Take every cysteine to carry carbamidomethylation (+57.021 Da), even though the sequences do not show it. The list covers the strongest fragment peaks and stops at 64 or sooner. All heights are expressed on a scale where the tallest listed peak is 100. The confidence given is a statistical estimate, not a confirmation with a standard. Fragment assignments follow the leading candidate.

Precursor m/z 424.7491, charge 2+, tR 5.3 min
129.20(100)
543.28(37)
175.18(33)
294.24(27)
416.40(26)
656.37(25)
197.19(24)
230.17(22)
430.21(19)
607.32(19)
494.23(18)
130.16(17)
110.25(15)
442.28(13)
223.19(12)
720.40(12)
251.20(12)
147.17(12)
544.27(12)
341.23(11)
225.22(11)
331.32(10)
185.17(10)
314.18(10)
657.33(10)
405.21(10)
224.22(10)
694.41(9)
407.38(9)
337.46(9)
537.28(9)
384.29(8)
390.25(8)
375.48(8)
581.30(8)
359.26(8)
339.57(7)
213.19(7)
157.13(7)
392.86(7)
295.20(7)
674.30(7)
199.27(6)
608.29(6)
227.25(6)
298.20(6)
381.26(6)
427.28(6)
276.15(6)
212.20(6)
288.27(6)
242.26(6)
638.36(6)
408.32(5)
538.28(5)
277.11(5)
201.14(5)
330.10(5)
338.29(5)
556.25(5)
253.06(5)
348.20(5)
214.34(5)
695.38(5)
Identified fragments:
m/z 147.17: y1
m/z 294.24: y2
m/z 494.23: y4
m/z 607.32: y5
m/z 720.40: y6
m/z 242.26: b2
m/z 129.20: y1-H2O
m/z 276.15: y2-H2O
m/z 405.21: y3-H2O
m/z 225.22: b2-NH3
m/z 537.28: b5-H2O
m/z 608.29: y5+i
Candidates, best first: {"KLLAEM(ox)K": "high, 99%"}
Mods: oxidation on M6; Calculated monoisotopic mass: 847.4837 Da; Backbone bonds with an ion: 5 of 6; Protein: ATP synthase gamma chain (atpG, P0ABA8); Measured neutral mass: 847.484 Da

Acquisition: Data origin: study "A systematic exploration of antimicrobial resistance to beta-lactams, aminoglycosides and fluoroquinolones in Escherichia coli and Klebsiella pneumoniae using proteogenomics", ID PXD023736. Sample source (organism): Escherichia coli. Sample details: material: cell pellet; medium: Mueller-Hinton II broth; time: overnight culture. Protein cleavage by trypsin. The instrument in this experiment was Orbitrap Fusion Lumos; ions were fragmented by HCD. Expect fragment mass errors of up to 0.5 m/z.